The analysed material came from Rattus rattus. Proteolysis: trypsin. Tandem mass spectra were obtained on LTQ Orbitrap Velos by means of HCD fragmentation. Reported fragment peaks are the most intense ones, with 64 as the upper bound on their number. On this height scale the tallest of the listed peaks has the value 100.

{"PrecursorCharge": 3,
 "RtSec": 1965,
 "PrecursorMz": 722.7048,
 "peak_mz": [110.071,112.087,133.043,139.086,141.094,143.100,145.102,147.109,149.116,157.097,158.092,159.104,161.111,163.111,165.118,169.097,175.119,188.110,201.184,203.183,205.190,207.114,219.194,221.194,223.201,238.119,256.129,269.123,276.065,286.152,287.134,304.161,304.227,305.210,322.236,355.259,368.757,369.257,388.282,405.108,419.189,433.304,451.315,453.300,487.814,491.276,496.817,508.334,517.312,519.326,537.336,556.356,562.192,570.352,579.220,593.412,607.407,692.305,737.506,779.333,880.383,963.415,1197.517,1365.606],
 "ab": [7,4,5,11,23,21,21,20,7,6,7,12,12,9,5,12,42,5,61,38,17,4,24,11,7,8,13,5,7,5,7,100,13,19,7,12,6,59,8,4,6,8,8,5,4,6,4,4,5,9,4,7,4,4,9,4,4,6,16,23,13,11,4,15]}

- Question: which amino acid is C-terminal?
  Arginine (R).

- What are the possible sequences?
  1. [iTRAQ8plex]-K[iTRAQ8plex]PASFM[Oxidation]TSIC[Carbamidomethyl]DER: secure

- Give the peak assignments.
  R-NH3 immonium 112.087
C(cam) immonium 133.043
y1-NH3 158.092
y1 175.119
PAS-H2O internal 238.119
PAS internal 256.129
y2-H2O 286.152
y2-NH3 287.134
y2 304.161
cleaved tag 305.210
b1²⁺ 369.257
C[Carbamidomethyl]DE internal 405.108
y3 419.189
b3²⁺ 453.300
b4-H2O²⁺ 487.814
b4²⁺ 496.817
y4-NH3 562.192
b5²⁺ 570.352
y4 579.220
y5 692.305
b1 737.506
y6 779.333
y7 880.383
y8-CH4SO 963.415
y10-CH4SO 1197.517
y12-CH4SO 1365.606

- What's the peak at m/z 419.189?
  m/z 419.189 is assigned as y3, that is, the last 3 residues (DER), charge 1+.

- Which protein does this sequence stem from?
  ATP-citrate synthase (Acly, P16638, Rattus norvegicus), residues 835 to 847.

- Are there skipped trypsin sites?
  Count: 0.